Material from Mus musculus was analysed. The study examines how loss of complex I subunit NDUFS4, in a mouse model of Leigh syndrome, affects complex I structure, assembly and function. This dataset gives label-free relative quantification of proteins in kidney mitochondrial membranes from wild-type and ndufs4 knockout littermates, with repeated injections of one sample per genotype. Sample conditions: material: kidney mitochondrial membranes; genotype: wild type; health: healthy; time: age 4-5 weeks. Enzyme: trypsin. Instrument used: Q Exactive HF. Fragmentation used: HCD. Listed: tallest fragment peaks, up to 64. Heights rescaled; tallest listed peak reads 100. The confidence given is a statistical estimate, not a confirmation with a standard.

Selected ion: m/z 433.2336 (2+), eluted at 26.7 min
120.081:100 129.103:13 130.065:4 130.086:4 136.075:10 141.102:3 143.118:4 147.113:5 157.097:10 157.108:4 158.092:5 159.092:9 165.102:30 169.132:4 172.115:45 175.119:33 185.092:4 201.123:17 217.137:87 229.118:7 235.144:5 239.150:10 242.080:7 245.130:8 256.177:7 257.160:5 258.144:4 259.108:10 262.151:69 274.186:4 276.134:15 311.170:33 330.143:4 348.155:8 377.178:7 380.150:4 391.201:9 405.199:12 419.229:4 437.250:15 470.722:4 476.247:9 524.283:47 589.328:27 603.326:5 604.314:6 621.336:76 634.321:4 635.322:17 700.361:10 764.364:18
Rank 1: MLPSYVR, probability 0.99
PTMs: none
Elemental formula: C39H64N10O10S
Monoisotopic mass: 864.4528 Da
Error: -0.1 ppm
Share of listed intensity explained: 41%
Bonds covered: 5 of 6
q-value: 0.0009
Order not shown by the fragments: M1-L2
Identified fragments:
| m/z | ion |
|---|---|
| 217.137 | a2 |
| 621.336 | y5 |
| 524.283 | y4 |
| 311.170 | y5++ |
| 175.119 | y1 |
| 437.250 | y3 |
| 136.075 | imm(Y) |
| 348.155 | PSY internal |
| 245.130 | b2 |
| 256.177 | y2-H2O |
| 604.314 | y5-NH3 |
| 158.092 | y1-NH3 |
| 257.160 | y2-NH3 |
| 603.326 | y5-H2O |
| 330.143 | PSY-H2O internal |
| 157.108 | y1-H2O |
| 274.186 | y2 |